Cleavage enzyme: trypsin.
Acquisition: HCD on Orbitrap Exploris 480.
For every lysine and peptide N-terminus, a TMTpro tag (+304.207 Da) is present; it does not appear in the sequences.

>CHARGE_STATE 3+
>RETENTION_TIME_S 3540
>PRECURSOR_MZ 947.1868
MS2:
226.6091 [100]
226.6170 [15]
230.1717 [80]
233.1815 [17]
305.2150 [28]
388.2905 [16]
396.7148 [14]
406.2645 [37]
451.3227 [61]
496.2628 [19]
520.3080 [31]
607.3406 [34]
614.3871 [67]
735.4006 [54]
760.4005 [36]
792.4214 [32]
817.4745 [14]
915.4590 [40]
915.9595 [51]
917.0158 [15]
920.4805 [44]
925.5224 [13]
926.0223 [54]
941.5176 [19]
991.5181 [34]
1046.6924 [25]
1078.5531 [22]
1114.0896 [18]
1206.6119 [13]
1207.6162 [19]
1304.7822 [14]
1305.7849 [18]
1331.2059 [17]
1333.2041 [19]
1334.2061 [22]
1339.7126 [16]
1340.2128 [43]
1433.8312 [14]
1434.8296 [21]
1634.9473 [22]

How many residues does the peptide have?
17 amino acid residues.

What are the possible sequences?
1) TNSQGQASQSLEEEKYK, confident, 99%

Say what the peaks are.
  451.32 y(1)
  614.39 y(2)
  1046.69 y(3)
  1304.78 y(5)
  1433.83 y(6)
  817.47 y(8)²⁺
  406.26 b(1)
  520.31 b(2)
  607.34 b(3)
  735.40 b(4)
  792.42 b(5)
  920.48 b(6)
  991.52 b(7)
  1078.55 b(8)
  1206.61 b(9)
  941.52 precursor-NH3³⁺
  305.22 cleaved tag
  1207.62 b(9) 13C
  1305.78 y(5) 13C
  1434.83 y(6) 13C

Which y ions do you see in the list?
y1, y2, y3, y5, y6 and y8.